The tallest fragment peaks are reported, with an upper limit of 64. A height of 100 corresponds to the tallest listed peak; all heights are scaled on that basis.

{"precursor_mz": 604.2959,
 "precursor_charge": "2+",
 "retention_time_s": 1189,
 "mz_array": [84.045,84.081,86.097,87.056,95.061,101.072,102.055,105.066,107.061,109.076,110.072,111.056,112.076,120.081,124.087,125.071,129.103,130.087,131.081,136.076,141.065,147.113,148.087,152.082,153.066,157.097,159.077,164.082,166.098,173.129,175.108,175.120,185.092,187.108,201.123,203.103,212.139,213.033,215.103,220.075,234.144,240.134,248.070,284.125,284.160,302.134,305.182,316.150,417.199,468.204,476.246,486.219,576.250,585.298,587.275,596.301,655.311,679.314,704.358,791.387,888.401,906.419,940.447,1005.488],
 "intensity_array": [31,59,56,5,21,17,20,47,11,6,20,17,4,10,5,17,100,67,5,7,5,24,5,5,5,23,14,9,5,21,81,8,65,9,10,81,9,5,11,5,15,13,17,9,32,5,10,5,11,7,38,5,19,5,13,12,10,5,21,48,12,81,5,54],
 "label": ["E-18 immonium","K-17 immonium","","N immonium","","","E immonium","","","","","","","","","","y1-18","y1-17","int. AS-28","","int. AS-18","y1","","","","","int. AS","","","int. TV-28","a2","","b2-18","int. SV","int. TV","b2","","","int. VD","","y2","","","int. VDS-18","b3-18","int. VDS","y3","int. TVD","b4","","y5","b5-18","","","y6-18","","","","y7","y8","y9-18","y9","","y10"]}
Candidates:
1. TTVDSVEGNASK - 0.99
Modifications: none
Molecular formula: C48H82N14O22
Monoisotopic mass: 1206.5728 Da
Mass error: +3.7 ppm
Bonds covered: 8 of 11
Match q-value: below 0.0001
Source protein: Girdin (CCDC88A, Q3V6T2)
Position in protein: 481-492
Protein's organism: Homo sapiens

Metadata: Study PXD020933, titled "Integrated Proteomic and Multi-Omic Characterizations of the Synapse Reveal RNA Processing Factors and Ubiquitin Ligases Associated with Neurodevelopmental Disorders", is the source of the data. Species in the dataset: Homo sapiens and Mus musculus. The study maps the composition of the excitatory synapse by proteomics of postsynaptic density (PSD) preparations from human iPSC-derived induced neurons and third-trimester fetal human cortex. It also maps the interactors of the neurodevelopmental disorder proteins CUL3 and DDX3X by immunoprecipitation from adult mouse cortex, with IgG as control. Conditions of this sample: strain: hiPSC-derived induced neurons; material: induced neurons; time: 3 weeks; extract: postsynaptic density fraction. Digestion: trypsin. Fragmentation: HCD; instrument: Q Exactive.